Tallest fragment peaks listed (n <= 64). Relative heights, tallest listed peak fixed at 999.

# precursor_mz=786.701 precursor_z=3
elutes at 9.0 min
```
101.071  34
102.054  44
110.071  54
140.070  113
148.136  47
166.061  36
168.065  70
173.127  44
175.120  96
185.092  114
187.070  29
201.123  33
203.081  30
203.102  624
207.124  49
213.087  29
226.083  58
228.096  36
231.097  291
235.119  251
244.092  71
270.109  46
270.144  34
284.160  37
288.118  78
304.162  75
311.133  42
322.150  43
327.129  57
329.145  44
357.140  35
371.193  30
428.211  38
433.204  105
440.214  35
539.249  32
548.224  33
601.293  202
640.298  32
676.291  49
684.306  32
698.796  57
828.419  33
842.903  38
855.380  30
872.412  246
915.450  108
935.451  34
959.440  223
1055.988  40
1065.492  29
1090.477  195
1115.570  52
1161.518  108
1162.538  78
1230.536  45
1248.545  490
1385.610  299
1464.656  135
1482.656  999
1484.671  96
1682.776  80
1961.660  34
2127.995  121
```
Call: TEGSTTVSLPHSAMSPVQDEER
Certainty: 0.99
Competing matches: n/a
Modified residues: none; Formula: C96H156N28O39S; Calculated monoisotopic mass: 2357.0805 Da; Cleavages seen: 14 of 21; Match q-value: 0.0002; Precursor neutral mass: 2357.081 Da
Marked peaks:
1482.656,y(13)
203.102,a(2)
1248.545,y(11)
1385.610,y(12)
231.097,b(2)
235.119,internal-PH
872.412,y(7)
959.440,y(8)
1090.477,y(9)
1464.656,y(13)-18
2127.995,y(20)
185.092,internal-SP
1161.518,y(10)
433.204,y(3)
175.120,y(1)
1682.776,b(17)
288.118,b(3)
304.162,y(2)
244.092,internal-QD
110.071,imm(H)
676.291,y(5)
207.124,internal-PH-28
270.109,b(3)-18
1230.536,y(11)-18
173.127,internal-TV-28
102.054,imm(E)
322.150,internal-PHS
1055.988,y(20)-17(2+)
284.160,internal-SPV
357.140,b(4)-18
440.214,internal-PVQD
101.071,imm(Q)
201.123,internal-TV
548.224,y(4)
684.306,y(12)-18(2+)
855.380,y(7)-17
187.070,internal-EG
213.087,b(2)-18

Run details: The protease here was trypsin. The instrument was Orbitrap Fusion Lumos.